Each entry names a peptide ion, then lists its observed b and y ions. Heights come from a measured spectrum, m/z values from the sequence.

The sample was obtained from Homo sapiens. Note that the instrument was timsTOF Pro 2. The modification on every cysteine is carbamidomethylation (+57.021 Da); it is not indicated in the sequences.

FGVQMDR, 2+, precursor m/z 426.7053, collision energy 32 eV
(290.15, 22) "y2";
(421.19, 45) "y3";
(549.24, 52) "y4";
(648.31, 18) "y5";
(705.33, 100) "y6"

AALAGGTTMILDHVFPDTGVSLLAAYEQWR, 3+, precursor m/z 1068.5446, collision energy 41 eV
(384.22, 51) "b5";
(489.26, 32) "y3";
(518.76, 100) "y8 2+";
(542.29, 47) "b7";
(618.30, 38) "y4";
(676.36, 68) "b14 2+";
(781.36, 40) "y5";
(852.40, 63) "y6";
(853.43, 22) "y15 2+";
(906.45, 56) "b18 2+";
(923.44, 48) "y7";
(934.96, 14) "b19 2+";
(1000.55, 7) "b11";
(1036.52, 47) "y8";
(1084.56, 49) "b22 2+";
(1115.58, 33) "b12";
(1141.10, 25) "b23 2+";
(1212.14, 36) "b25 2+";
(1439.22, 36) "y26 2+"

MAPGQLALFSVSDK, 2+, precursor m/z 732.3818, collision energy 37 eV
(349.17, 100) "y3";
(357.16, 74) "b4";
(485.22, 64) "b5";
(535.27, 75) "y5";
(682.34, 74) "y6";
(795.42, 60) "y7";
(866.46, 82) "y8";
(929.49, 56) "b9";
(979.55, 83) "y9";
(1107.60, 30) "y10";
(1115.59, 56) "b11";
(1164.63, 35) "y11";
(1261.68, 56) "y12"